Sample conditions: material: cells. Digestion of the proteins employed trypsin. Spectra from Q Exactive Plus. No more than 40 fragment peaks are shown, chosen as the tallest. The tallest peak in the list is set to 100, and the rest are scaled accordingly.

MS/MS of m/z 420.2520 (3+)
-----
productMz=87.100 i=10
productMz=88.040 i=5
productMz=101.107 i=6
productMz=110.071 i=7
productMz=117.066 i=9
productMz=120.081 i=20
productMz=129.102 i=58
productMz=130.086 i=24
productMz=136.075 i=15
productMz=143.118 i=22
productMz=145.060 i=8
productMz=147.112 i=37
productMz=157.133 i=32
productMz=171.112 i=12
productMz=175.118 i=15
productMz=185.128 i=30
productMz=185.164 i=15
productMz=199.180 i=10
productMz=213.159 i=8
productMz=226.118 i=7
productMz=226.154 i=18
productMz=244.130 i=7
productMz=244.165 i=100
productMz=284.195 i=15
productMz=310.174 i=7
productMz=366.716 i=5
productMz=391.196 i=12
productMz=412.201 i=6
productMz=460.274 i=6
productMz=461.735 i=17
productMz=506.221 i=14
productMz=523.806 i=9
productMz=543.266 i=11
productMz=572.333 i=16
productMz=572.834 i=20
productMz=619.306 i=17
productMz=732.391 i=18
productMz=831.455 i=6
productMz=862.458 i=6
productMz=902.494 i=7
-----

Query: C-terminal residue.
Lysine, symbol K.

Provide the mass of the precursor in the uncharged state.
Using (m/z − 1.00728) × 3, the mass is 1257.734 Da.

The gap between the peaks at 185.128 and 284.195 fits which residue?
A residue mass of 99.068, that of valine (V), matches the observed gap of 99.067.

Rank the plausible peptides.
LAVLLDKFDPK
Assignment confidence: 99%

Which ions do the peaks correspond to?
{"immonium D": 88.040, "immonium K": 101.107, "immonium F": 120.081, "y1-H2O": 129.102, "y1-NH3": 130.086, "y1": 147.112, "a2": 157.133, "b2": 185.128, "y2-H2O": 226.154, "y2": 244.165, "b3": 284.195, "int(DKF)": 391.196, "int(DKFD)": 506.221, "y7": 862.458}

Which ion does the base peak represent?
The peak at m/z 244.165 is y2: the last 2 residues (PK), charge 1+.

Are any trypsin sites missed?
Cleavage was missed after K7, for a total of 1.

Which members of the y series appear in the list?
y1, y2 and y7.

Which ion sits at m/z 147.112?
mz=147.112; ion=y1; description=the last residue (K), charge 1+